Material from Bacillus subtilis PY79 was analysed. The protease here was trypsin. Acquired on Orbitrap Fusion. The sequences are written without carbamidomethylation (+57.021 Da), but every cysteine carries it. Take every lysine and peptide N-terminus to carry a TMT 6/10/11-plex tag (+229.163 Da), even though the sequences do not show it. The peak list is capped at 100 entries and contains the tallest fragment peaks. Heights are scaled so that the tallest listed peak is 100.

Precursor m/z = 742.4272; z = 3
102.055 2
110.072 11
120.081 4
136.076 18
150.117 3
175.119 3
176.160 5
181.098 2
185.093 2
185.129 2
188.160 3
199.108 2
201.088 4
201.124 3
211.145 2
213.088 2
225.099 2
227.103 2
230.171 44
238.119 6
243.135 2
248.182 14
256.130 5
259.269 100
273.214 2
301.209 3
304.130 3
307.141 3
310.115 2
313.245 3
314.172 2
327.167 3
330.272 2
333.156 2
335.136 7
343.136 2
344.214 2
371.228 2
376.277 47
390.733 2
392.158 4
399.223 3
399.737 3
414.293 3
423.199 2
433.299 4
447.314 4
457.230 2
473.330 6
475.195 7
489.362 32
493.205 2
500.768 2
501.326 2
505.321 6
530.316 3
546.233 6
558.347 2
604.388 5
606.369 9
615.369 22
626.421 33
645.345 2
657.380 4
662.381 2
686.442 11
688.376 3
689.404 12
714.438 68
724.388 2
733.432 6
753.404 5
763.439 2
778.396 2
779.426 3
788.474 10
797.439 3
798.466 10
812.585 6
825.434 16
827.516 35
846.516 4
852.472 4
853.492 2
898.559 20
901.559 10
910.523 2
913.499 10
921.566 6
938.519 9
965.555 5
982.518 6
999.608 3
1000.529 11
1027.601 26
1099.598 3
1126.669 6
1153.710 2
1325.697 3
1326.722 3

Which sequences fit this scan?
ALSGGVIAEVVSDGN[+0.9840]HLK
P(correct): 99%

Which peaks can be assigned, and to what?
376.277 = y1, 489.362 = y2, 626.421 = y3, 371.228 = y4^2+, 798.466 = y5, 399.737 = y5^2+, 913.499 = y6, 1000.529 = y7, 500.768 = y7^2+, 1099.598 = y8, 301.209 = b1, 414.293 = b2, 501.326 = b3, 558.347 = b4, 615.369 = b5, 714.438 = b6, 827.516 = b7, 898.559 = b8, 1027.601 = b9, 1126.669 = b10, 982.518 = y7-18, 797.439 = y13-17^2+, 273.214 = a1, 473.330 = a3, 686.442 = a6, 999.608 = a9, 185.129 = int. IA, 201.088 = int. AE, 201.124 = int. LS, 310.115 = int. GN[+0.9840]H, 314.172 = int. IAE, 399.223 = int. AEVV, 423.199 = int. GN[+0.9840]HL, 102.055 = imm. E, 110.072 = imm. H, 230.171 = tag ion

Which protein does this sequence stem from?
Putative NADP-dependent oxidoreductase YfmJ (yfmJ, O34812), residues 70 to 87.